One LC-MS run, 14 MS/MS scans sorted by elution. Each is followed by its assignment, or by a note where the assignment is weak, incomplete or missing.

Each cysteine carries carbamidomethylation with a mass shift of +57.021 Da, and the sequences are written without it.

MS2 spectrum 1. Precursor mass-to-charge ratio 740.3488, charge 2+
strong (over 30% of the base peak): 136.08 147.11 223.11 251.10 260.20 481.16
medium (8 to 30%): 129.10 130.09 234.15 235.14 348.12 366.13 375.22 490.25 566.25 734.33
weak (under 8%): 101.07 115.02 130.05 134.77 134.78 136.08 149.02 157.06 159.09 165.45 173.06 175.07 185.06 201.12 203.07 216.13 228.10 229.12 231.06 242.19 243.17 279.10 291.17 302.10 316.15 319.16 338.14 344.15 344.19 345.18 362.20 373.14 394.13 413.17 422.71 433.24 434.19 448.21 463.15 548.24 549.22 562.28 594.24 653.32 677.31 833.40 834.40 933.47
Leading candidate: no confident match

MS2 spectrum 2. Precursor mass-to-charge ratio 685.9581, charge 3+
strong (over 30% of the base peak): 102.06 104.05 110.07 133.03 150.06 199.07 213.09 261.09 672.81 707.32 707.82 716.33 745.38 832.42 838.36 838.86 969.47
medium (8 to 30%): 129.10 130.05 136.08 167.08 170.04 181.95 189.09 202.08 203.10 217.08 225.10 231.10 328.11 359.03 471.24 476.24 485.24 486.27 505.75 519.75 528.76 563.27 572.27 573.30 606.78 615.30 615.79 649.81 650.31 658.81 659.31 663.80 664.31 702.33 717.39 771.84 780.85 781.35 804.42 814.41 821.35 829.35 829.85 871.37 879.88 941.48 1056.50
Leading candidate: no peptide assigned

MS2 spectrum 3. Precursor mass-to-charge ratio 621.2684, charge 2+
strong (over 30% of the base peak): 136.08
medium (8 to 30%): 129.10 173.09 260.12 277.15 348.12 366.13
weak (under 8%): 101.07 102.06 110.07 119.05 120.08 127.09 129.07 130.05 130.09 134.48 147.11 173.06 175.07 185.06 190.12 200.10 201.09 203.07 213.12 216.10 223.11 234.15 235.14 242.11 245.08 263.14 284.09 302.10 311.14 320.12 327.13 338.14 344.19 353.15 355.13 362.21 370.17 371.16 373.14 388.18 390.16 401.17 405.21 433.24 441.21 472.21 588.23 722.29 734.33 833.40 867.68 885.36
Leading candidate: unknown

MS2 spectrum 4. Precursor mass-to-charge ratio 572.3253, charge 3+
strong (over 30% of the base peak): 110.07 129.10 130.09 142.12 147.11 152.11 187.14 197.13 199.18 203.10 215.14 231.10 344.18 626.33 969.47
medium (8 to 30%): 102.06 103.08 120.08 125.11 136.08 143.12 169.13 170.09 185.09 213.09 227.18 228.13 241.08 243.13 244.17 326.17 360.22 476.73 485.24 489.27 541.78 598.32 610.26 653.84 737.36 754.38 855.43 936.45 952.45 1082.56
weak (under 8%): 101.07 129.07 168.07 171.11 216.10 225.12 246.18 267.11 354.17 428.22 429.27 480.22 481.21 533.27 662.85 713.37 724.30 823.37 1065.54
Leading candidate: no reliable match

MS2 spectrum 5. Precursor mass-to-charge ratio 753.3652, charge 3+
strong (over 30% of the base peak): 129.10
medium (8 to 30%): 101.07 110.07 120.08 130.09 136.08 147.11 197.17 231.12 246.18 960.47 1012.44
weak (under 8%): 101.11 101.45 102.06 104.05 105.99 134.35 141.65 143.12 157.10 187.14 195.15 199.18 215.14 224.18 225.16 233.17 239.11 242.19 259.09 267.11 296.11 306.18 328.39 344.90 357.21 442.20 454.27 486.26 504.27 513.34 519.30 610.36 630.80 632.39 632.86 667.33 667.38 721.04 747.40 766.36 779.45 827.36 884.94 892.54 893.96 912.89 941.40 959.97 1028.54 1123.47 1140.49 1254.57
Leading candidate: no confident match

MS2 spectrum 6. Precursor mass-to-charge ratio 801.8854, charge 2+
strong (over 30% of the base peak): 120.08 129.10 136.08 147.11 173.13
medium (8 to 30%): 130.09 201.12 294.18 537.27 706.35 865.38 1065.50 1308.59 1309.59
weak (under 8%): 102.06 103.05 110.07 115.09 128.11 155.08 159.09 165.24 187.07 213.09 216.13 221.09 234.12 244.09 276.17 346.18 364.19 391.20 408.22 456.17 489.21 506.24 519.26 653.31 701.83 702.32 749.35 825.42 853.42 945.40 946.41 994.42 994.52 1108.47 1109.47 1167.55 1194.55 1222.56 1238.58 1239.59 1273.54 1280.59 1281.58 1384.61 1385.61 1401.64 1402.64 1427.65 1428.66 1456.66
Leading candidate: no reliable match

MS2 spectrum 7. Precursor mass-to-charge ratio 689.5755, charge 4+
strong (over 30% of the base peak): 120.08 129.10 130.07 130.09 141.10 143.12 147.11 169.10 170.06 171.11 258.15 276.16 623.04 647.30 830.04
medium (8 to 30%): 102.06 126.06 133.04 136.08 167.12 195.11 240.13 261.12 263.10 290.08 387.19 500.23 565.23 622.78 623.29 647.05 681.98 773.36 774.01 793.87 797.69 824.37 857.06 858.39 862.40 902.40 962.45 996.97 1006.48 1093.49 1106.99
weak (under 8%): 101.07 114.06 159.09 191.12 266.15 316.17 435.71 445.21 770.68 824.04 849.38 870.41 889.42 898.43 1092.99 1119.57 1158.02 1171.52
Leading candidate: VAPPAFEGRDEPYTRQFTQCEEK
P(correct): 90%
Mass error: +0.8 ppm
Intensity explained: 77%
Bond coverage: 10 of 22
Annotated peaks: 101.07: imm. Q; 102.06: imm. E; 120.08: imm. F; 129.10: y1-H2O+; 130.09: y1-NH3+; 133.04: imm. C(cam); 136.08: imm. Y; 141.10: int(AP-CO); 143.12: a2+; 147.11: y1+; 167.12: int(PP-CO); 169.10: int(AP); 171.11: b2+; 195.11: int(PP); 258.15: y2-H2O+; 261.12: int(PY); 266.15: int(APP); 276.16: y2+; 290.08: int(CE); 316.17: int(PAF); 387.19: y3-H2O+; 445.21: int(PAFE); 565.23: y4+; 622.78: y20++++; 623.04: y20++++ isotope; 623.29: y20++++ 2nd isotope; 647.05: y21++++; 647.30: y21++++ isotope; 681.98: y16+++; 774.01: y18+++; 793.87: y12++; 797.69: y19+++; 830.04: y20+++; 849.38: y13-H2O++; 858.39: y13++; 862.40: y21+++

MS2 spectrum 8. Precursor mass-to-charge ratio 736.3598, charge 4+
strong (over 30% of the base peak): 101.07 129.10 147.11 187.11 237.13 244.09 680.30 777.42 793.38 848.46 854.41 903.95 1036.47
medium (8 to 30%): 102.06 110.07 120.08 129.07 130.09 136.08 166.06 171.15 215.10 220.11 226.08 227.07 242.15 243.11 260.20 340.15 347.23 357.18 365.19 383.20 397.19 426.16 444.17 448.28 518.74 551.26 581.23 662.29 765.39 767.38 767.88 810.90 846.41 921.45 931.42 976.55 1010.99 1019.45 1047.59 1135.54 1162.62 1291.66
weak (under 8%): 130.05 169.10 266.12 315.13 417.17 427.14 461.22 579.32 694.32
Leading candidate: unidentified

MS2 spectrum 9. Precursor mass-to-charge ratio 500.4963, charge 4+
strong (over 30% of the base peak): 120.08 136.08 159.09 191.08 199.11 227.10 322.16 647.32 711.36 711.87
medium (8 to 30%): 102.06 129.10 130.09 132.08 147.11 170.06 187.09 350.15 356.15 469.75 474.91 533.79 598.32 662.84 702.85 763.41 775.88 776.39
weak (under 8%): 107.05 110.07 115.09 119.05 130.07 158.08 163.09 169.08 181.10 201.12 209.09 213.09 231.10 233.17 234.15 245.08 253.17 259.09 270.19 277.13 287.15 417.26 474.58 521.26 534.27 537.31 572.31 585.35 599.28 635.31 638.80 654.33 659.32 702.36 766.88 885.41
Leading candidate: no confident match

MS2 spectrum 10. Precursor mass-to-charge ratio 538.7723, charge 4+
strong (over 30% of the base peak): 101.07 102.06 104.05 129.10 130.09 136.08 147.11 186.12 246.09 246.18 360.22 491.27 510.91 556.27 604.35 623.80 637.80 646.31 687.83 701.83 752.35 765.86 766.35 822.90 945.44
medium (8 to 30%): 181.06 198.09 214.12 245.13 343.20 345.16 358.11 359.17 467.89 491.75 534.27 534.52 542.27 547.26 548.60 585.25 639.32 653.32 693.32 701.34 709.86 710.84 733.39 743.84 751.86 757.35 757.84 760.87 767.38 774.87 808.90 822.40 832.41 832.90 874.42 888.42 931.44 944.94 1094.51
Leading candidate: QDMARQLREYQELMNVK
P(correct): 90%
Mass error: +1.7 ppm
Intensity explained: 73%
Bond coverage: 7 of 16
Annotated peaks: 101.07: a1+; 102.06: imm. E; 104.05: imm. M; 129.10: y1-H2O+; 130.09: y1-NH3+; 136.08: imm. Y; 147.11: y1+; 186.12: int(NV-CO); 214.12: int(NV); 245.13: int(LM); 246.09: int(MN); 246.18: y2+; 343.20: y3-NH3+; 345.16: int(MNV); 358.11: b3-NH3+; 359.17: int(LMN); 360.22: y3+; 491.27: y4+; 491.75: b8-NH3++; 534.27: parent-H2O++++; 534.52: parent-NH3++++; 556.27: b9-NH3++; 585.25: b5-NH3+; 604.35: y5+; 637.80: b10-NH3++; 646.31: b10++; 701.34: b11-H2O++; 701.83: b11-NH3++; 733.39: y6+; 765.86: b12-H2O++; 766.35: b12-NH3++; 774.87: b12++; 822.40: b13-H2O++; 822.90: b13-NH3++; 888.42: b14-NH3++; 944.94: b15-H2O++; 945.44: b15-NH3++

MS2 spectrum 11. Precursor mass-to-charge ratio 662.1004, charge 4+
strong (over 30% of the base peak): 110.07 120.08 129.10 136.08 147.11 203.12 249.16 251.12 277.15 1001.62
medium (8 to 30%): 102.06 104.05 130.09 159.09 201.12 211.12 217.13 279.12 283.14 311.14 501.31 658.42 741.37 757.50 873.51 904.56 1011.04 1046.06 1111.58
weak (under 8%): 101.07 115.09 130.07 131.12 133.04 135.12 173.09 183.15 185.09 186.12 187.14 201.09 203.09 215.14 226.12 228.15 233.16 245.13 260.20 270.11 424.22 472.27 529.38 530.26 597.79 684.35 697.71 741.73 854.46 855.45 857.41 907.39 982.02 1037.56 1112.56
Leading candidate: no confident match

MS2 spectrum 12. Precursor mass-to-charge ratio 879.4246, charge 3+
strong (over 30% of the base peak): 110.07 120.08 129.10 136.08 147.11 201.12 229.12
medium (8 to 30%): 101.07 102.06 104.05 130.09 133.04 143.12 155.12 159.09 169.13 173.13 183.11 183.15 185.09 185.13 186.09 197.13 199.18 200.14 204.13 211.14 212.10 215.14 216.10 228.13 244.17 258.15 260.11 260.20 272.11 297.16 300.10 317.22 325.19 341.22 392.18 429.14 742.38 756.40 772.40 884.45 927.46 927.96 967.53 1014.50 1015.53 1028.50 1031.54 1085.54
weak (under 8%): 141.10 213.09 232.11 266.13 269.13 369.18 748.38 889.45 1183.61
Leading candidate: unassigned

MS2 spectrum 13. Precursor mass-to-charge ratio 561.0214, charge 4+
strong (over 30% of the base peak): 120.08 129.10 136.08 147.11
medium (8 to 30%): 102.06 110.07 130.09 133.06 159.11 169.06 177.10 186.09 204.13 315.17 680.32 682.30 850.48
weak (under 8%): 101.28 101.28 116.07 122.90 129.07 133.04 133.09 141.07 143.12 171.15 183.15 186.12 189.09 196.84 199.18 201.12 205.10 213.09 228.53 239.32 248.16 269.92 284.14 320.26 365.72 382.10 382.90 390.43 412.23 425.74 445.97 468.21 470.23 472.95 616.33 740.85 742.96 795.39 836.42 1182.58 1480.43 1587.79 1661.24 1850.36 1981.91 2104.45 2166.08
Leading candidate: not identified

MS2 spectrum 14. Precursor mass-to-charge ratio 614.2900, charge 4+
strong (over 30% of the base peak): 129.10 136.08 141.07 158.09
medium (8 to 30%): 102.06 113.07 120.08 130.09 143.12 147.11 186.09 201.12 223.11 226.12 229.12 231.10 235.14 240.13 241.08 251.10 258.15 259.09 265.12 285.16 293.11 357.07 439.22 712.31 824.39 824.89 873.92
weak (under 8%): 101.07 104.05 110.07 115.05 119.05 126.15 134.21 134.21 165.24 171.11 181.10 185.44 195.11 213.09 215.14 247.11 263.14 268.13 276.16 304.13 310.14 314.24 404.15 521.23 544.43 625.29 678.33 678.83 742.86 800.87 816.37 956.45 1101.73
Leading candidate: no confident match

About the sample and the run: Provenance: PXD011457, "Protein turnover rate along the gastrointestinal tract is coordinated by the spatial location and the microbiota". Sample source (organism): Mus musculus. The sample: fraction: SAX fraction pH 3. Protein cleavage by trypsin. Dissociation method: HCD.